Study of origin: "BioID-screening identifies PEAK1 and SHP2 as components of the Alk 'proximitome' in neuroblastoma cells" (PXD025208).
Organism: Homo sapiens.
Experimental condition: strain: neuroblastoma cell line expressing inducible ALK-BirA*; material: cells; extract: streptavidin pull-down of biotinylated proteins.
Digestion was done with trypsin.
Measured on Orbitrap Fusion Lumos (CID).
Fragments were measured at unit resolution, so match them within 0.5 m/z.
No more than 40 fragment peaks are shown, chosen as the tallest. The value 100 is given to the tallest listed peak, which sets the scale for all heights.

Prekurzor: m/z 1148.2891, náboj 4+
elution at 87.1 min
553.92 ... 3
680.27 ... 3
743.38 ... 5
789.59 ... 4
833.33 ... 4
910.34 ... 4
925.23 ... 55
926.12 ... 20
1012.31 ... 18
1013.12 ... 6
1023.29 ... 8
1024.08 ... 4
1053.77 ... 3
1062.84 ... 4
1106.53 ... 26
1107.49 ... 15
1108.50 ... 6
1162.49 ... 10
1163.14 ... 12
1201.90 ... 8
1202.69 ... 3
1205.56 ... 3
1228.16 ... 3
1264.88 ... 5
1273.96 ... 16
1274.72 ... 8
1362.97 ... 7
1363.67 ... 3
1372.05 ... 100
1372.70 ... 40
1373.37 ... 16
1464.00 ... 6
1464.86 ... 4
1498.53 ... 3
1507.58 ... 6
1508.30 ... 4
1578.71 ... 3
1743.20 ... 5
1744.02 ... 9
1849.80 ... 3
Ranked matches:
1) (tmtpro)-VEYTPYEEGLHSVDVTYDGSPVPSSPFQVPVTEGC(mmts)DPSR (0.90)
Formula: C196[13C]7H302N46[15N]2O69S2
Calculated mass: 4589.1215 Da
Intensity explained: 70%
Bonds covered: 12 of 38
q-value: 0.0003
Protein: Filamin-A (FLNA, P21333)
Neutral mass: 4589.127 Da
Order not fixed by the main ion series: V1-G9, L10-V15, Y17-D18, G19-S20, P21-V22, P23-S24, P26-Q28, P30-V31, T32-E33, G34-R39
Ion assignments:
- 1372.05: b22(2+)
- 925.23: y17(2+)
- 1372.70: b9
- 1106.53: y10
- 1012.31: b15(2+)
- 1273.96: b20(2+)
- 1107.49: y10 iso1
- 1023.29: y19(2+)
- 1201.90: b18(2+)
- 1464.00: b24(2+)
- 1507.58: b25(2+)
- 1743.20: b29(2+)
- 910.34: y8
- 789.59: y14(2+)
- 1062.84: b16(2+)
- 553.92: y10(2+)
- 1205.56: y11
- 680.27: y6